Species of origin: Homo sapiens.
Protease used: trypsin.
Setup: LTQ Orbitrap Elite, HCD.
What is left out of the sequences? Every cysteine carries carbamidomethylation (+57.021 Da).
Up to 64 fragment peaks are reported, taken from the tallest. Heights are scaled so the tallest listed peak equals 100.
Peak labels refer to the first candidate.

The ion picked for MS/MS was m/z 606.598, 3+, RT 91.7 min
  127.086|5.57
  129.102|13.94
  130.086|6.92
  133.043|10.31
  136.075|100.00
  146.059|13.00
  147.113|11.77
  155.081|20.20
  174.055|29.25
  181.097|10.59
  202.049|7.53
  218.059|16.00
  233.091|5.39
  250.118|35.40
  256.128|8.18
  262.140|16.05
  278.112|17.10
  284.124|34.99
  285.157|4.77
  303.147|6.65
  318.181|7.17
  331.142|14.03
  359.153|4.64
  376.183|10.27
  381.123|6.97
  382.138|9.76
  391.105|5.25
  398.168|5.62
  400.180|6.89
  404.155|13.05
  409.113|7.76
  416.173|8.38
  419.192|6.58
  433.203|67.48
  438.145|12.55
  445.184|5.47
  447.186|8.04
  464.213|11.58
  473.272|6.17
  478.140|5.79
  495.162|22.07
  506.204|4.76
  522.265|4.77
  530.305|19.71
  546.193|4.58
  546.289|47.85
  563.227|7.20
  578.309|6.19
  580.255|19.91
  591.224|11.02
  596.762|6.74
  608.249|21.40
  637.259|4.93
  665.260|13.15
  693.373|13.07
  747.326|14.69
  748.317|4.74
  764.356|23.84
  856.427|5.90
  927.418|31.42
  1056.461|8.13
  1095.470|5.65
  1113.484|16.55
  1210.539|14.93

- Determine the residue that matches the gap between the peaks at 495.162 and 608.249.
  gap=113.087; residue=leucine or isoleucine (L/I); residue mass=113.084

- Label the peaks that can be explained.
    127.086 int(PG-CO)
  129.102 y1-H2O
  130.086 y1-NH3
  133.043 immonium C(cam)
  136.075 immonium Y
  147.113 y1
  155.081 int(PG)
  218.059 int(CG)
  250.118 a2
  262.140 y2
  278.112 b2
  284.124 int(PGE)
  285.157 int(LGN)
  331.142 int(CGL)
  359.153 y3-NH3
  376.183 y3
  381.123 int(YCG)
  382.138 int(YW[Dioxidation])
  400.180 int(LGND)
  416.173 y4-NH3
  433.203 y4
  438.145 b3
  447.186 int(PGEY)
  464.213 y7²⁺
  478.140 b4-NH3
  495.162 b4
  546.289 y5
  580.255 a5
  591.224 b5-NH3
  596.762 y10-H2O²⁺
  608.249 b5
  665.260 int(PGEYW[Dioxidation])
  747.326 y6-NH3
  764.356 y6
  927.418 y7
  1056.461 y8
  1095.470 y9-H2O
  1113.484 y9
  1210.539 y10

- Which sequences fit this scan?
  NYCGLPGEYW[Dioxidation]LGNDK (prob. 90%)

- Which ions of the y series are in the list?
  y1, y2, y3, y4, y5, y6, y7, y8, y9 and y10.

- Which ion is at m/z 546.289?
  m/z 546.289 = y5; the last 5 residues (LGNDK), charge 1+.

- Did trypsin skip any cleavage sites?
  There are none.